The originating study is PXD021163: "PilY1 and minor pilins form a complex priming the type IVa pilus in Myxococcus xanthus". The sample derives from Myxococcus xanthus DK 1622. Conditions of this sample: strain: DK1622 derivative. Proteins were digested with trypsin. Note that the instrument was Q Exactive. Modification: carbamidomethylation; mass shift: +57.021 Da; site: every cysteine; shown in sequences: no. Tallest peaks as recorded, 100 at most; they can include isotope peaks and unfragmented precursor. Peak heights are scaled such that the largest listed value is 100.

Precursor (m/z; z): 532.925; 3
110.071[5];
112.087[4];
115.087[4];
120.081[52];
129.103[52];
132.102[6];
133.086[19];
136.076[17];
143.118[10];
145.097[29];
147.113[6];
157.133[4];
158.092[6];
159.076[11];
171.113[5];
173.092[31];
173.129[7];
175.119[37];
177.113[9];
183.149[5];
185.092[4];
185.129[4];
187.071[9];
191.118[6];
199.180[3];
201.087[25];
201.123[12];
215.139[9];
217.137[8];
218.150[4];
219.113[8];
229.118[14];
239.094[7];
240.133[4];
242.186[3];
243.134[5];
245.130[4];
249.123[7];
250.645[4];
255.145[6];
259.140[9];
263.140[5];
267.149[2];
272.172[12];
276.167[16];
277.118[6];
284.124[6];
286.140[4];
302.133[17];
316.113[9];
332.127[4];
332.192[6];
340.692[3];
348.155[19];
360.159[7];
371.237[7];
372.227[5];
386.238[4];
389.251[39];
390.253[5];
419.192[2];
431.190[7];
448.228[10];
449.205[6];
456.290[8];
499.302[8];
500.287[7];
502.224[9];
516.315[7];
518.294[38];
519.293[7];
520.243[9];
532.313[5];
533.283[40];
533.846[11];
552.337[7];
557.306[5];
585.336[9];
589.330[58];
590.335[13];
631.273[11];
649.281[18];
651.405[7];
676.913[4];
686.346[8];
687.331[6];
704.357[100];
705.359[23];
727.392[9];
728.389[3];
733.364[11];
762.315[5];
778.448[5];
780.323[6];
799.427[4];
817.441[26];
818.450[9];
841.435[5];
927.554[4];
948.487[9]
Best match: TAEFAEMLDAELTR (firm)
Modified residues: none
Formula: C68H109N17O25S
Theoretical neutral mass: 1595.7501 Da
Cleavages seen: 12 of 13
Protein match: Regulator of nucleoside diphosphate kinase (rnk, Q1D5H4)
Protein positions: 29-42
Fragment matches: 112.087 immonium R-NH3, 120.081 immonium F, 145.097 a2, 158.092 y1-NH3, 159.076 internal DA-CO, 173.092 b2, 175.119 y1, 187.071 internal DA, 191.118 internal FA-CO, 201.087 internal AE, 201.123 internal LD-CO, 215.139 internal LT, 217.137 internal ML-CO, 219.113 internal FA, 229.118 internal LD, 243.134 internal EL, 245.130 internal ML, 249.123 internal EF-CO, 250.645 y4-H2O^2, 259.140 y2-NH3, 276.167 y2, 277.118 internal EF, 284.124 b3-H2O, 302.133 b3, 316.113 internal DAE, 332.127 internal AEM, 348.155 internal AEF, 360.159 internal MLD, 371.237 y3-H2O, 372.227 y3-NH3, 389.251 y3, 390.253 y3 isotope, 419.192 internal AEFA, 431.190 b4-H2O, 449.205 b4, 500.287 y4-H2O, 518.294 y4, 519.293 y4 isotope, 520.243 b5, 589.330 y5, 590.335 y5 isotope, 631.273 b6-H2O, 649.281 b6, 686.346 y6-H2O, 687.331 y6-NH3, 704.357 y6, 705.359 y6 isotope, 762.315 b7-H2O, 780.323 b7, 799.427 y7-H2O, 817.441 y7, 818.450 y7 isotope, 948.487 y8